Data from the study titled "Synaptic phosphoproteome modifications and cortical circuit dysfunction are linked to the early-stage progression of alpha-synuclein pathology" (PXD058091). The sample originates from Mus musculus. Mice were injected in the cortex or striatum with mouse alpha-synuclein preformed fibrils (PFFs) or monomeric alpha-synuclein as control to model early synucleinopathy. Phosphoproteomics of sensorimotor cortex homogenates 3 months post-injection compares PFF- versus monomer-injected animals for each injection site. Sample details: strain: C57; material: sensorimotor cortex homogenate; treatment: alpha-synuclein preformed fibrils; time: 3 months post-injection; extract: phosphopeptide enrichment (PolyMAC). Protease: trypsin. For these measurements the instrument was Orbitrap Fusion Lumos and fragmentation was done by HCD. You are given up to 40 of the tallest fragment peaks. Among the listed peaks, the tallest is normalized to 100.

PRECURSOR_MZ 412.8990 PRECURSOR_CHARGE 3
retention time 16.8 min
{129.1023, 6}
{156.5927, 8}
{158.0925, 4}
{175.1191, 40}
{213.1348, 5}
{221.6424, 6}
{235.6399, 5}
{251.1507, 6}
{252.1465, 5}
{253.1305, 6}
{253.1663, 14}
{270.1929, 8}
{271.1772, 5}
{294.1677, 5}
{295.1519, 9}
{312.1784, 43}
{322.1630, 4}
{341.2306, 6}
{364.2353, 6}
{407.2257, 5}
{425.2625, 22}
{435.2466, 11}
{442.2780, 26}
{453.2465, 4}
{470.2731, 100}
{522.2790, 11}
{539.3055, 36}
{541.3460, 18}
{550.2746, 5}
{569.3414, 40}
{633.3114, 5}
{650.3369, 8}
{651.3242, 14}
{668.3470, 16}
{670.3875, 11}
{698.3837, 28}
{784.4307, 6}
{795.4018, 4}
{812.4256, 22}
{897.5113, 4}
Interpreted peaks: 175.1191 = y1 +R; 312.1784 = y2 +H; 156.5927 = y2 2+; 425.2625 = y3 +L; 213.1348 = y3 2+; 539.3055 = y4 +N; 668.3470 = y5 +E; 270.1929 = b2 +LR; 341.2306 = b3 +A; 470.2731 = b4 +E; 235.6399 = b4 2+; 569.3414 = b5 +V; 698.3837 = b6 +E; 812.4256 = b7 +N; 158.0925 = y1-NH3; 294.1677 = y2-H2O; 295.1519 = y2-NH3; 522.2790 = y4-NH3; 650.3369 = y5-H2O; 651.3242 = y5-NH3; 253.1663 = b2-NH3; 453.2465 = b4-NH3; 795.4018 = b7-NH3; 442.2780 = a4; 541.3460 = a5; 670.3875 = a6; 784.4307 = a7; 407.2257 = precursor-NH3 3+; 251.1507 = int LH
Top candidate: LRAEVENLHR
Confidence: 0.99
Precursor mass error: +1.4 ppm
Explained intensity: 89%
Bond coverage: 8 of 9
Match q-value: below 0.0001
Source protein: Myelin-oligodendrocyte glycoprotein (Mog, Q61885)
Position in protein: 185-194
Observed mass: 1235.675 Da
Order not shown by the fragments: L1-R2